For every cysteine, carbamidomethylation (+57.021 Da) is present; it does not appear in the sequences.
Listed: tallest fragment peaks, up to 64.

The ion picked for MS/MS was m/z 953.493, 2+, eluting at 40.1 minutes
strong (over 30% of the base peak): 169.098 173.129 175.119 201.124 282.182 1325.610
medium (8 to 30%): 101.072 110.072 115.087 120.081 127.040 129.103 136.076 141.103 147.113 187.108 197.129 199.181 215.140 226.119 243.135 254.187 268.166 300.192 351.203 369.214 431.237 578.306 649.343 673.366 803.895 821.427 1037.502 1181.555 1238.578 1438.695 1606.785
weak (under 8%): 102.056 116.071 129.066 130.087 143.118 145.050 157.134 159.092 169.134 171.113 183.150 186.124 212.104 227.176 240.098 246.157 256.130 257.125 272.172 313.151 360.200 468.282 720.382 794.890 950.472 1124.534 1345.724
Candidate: SIVPAISGGSSETAAFANAR 0.99
Modifications: none; Elemental formula: C81H132N24O29; Calculated monoisotopic mass: 1904.9592 Da; Matched intensity: 69%; Backbone bonds with an ion: 17 of 19; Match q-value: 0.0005
Explained peaks: 102.056 is E immonium, 120.081 is F immonium, 141.103 is internal PA-28, 169.098 is internal PA, 169.134 is internal VP-28, 173.129 is a2, 175.119 is y1, 197.129 is internal VP, 201.124 is b2, 246.157 is y2, 257.125 is internal ANA, 268.166 is internal VPA, 282.182 is b3-18, 300.192 is b3, 360.200 is y3, 369.214 is internal PAIS, 431.237 is y4, 468.282 is b5, 578.306 is y5, 649.343 is y6, 720.382 is y7, 794.890 is y17-18^2+, 803.895 is y17^2+, 821.427 is y8, 950.472 is y9, 1037.502 is y10, 1124.534 is y11, 1181.555 is y12, 1238.578 is y13, 1325.610 is y14, 1438.695 is y15, 1606.785 is y17

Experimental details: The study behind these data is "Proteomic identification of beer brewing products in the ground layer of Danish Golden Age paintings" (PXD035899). Conditions of this sample: material: painting ground layer (canvas). Proteins were digested with trypsin. The instrument in this experiment was Q Exactive HF; ions were fragmented by HCD.